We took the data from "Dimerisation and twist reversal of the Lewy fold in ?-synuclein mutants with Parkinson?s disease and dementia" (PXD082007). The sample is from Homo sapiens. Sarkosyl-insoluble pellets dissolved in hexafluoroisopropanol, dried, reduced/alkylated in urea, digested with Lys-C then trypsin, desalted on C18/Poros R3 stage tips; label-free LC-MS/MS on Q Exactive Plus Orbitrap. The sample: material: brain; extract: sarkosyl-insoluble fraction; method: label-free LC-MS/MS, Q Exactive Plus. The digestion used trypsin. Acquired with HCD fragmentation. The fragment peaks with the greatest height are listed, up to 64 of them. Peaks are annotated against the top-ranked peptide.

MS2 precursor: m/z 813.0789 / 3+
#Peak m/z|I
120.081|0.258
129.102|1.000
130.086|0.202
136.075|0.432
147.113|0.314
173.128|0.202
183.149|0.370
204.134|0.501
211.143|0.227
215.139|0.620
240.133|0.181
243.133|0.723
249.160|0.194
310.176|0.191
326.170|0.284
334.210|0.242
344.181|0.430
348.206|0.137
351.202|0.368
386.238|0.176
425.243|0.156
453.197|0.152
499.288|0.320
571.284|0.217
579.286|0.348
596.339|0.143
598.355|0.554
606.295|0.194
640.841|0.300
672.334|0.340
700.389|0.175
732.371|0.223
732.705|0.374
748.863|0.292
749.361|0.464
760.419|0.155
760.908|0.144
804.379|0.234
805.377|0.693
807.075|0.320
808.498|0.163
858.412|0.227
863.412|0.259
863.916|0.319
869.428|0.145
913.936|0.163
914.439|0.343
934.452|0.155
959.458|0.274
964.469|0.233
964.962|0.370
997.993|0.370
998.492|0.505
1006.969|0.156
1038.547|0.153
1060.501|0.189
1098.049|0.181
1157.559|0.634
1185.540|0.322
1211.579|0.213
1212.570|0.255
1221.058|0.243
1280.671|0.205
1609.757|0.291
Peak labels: 147.113 [y1+ +K]; 204.134 [y2+ +G]; 351.202 [y3+ +F]; 571.284 [y5+ +GY]; 672.334 [y6+ +T]; 858.412 [y7+ +W]; 959.458 [y8+ +T]; 1060.501 [y9+ +T]; 1157.559 [y10+ +P]; 579.286 [y10++]; 1609.757 [y14+]; 805.377 [y14++]; 869.428 [y15++ +K]; 997.993 [y17++ +KE]; 1098.049 [y19++ +TV]; 732.371 [y19+++]; 243.133 [b2+ +LE]; 344.181 [b3+ +T]; 700.389 [b6+ +VKE]; 1280.671 [b11+]; 640.841 [b11++]; 129.102 [y1-H2O+]; 130.086 [y1-NH3+]; 326.170 [b3-H2O+]; 425.243 [b4-H2O+]; 215.139 [a2+]; 807.075 [prec-H2O+++]; 386.238 [internal-KEK]; 453.197 [internal-PPEE]; 120.081 [Imm-F]; 136.075 [Imm-Y]; 732.705 [y19+++ isotope]; 998.492 [y17++ isotope]
Interpretation: LETVKEKPPEEPTTWTGYFGK
Certainty: confident
Could also be: nothing close
Modified residues: none
Calculated monoisotopic mass: 2436.2213 Da
Mass error: -2.6 ppm
Cleavages seen: 14 of 20
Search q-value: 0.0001
Protein match: WD repeat domain phosphoinositide-interacting protein 2 (WIPI2, Q9Y4P8)
Taxon: Homo sapiens
Residues whose order the peaks leave open: L1-E2, K5-E6, P8-E11, G17-Y18